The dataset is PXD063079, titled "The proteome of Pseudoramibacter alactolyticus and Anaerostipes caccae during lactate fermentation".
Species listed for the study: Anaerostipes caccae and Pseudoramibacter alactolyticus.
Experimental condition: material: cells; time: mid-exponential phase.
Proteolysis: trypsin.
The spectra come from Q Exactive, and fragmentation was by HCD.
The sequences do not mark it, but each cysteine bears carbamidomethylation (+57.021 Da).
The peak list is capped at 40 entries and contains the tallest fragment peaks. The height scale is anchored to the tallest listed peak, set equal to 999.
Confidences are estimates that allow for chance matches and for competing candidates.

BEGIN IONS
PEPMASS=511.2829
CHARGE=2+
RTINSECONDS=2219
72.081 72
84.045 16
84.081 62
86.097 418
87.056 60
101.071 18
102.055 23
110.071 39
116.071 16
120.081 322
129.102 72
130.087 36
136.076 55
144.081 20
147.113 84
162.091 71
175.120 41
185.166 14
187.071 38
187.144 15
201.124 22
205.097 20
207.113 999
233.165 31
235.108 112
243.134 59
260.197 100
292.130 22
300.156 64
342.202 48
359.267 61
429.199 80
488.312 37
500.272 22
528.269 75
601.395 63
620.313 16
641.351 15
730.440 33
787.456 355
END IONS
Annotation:
m/z 147.113: y1 +K
m/z 260.197: y2 +L
m/z 359.267: y3 +V
m/z 488.312: y4 +E
m/z 601.395: y5 +L
m/z 730.440: y6 +E
m/z 787.456: y7 +G
m/z 235.108: b2 +SF
m/z 292.130: b3 +G
m/z 129.102: y1-H2O
m/z 130.087: y1-NH3
m/z 207.113: a2
m/z 187.071: int GE
m/z 205.097: int FG
m/z 243.134: int EL
m/z 300.156: int GEL
m/z 342.202: int LEV
m/z 429.199: int GELE
m/z 72.081: immonium V
m/z 84.045: immonium E-H2O
m/z 84.081: immonium K-NH3
m/z 86.097: immonium L/I
m/z 102.055: immonium E
m/z 120.081: immonium F
Peptide: SFGELEVLK
Certainty: very strong
Close rivals: n/a
Mods: none; Chemical formula: C47H76N10O15; Calculated monoisotopic mass: 1020.5492 Da; Precursor error: +2.0 ppm; Explained intensity: 86%; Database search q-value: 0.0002; From protein: ABC transporter, ATP-binding protein (ANACAC_00232, B0M9L3); Residues: 19-27; Protein's organism: Anaerostipes caccae; Observed mass: 1020.551 Da; Order not shown by the fragments: S1-F2